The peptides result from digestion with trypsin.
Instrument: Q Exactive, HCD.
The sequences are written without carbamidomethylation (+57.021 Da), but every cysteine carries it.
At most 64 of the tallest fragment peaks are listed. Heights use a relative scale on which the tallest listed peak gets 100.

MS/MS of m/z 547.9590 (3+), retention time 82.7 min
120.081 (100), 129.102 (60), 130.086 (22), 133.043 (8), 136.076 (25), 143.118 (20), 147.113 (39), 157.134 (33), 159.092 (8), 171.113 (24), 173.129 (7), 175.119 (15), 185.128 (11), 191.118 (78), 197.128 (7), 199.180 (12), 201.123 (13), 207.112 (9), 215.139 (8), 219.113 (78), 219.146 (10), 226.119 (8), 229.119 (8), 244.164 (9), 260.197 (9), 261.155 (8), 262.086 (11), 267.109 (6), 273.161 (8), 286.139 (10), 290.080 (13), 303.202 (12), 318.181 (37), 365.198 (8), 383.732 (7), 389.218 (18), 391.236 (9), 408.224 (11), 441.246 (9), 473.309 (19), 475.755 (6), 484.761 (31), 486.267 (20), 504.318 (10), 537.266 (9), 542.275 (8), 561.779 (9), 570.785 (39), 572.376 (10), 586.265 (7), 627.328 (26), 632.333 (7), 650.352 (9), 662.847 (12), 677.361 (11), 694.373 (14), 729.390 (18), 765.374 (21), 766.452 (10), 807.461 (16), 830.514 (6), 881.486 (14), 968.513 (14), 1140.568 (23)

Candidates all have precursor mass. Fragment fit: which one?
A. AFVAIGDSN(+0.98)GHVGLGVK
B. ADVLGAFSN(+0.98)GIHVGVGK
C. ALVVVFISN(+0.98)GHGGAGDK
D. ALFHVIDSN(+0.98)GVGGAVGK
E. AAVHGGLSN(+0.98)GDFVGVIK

A fits best.

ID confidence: near certain
Ion assignments: immonium F (120.08), y1-H2O (129.10), y1-NH3 (130.09), int VA-CO (143.12), y1 (147.11), int AI-CO (157.13), int VA (171.11), int AI (185.13), a2 (191.12), b2 (219.11), int IGD (286.14), y3 (303.20), b3 (318.18), y8++ (383.73), b4 (389.22), y9++ (441.25), y5 (473.31), y10-H2O++ (475.76), y10++ (484.76), y11++ (542.28), y12-H2O++ (561.78), y12++ (570.79), y6 (572.38), y13++ (627.33), y14++ (662.85), y8 (766.45), y9 (881.49), y10 (968.51), y12 (1140.57)